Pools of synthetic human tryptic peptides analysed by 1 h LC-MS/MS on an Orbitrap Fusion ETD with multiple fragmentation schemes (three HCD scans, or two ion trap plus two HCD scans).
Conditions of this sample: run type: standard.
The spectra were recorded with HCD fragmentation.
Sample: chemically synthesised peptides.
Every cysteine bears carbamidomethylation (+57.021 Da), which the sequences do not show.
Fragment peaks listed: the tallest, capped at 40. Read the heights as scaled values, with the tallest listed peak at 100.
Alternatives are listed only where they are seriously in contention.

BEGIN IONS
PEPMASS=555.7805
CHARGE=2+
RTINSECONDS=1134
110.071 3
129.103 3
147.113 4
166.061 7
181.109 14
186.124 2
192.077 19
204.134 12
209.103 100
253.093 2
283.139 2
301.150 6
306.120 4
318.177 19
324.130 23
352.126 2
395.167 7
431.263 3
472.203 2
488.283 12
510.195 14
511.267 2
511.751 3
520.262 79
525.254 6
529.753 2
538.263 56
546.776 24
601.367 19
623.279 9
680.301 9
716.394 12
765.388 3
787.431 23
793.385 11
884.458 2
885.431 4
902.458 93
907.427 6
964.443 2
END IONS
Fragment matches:
147.113: y1 +K
204.134: y2 +G
318.177: y3 +N
431.263: y4 +I
488.283: y5 +G
601.367: y6 +L
716.394: y7 +D
787.431: y8 +A
902.458: y9 +D
520.262: y10^2 +H
209.103: b2 +AH
324.130: b3 +D
395.167: b4 +A
510.195: b5 +D
623.279: b6 +L
680.301: b7 +G
793.385: b8 +I
907.427: b9 +N
964.443: b10 +G
129.103: y1-18
186.124: y2-18
301.150: y3-17
885.431: y9-17
511.751: y10-17^2
306.120: b3-18
181.109: a2
765.388: a8
546.776: precursor-18^2
253.093: int(HD)
110.071: immonium H
Rank 1: AHDADLGINGK [secure]
Formula: C46H75N15O17; Bond coverage: 10 of 10; Measured neutral mass: 1109.546 Da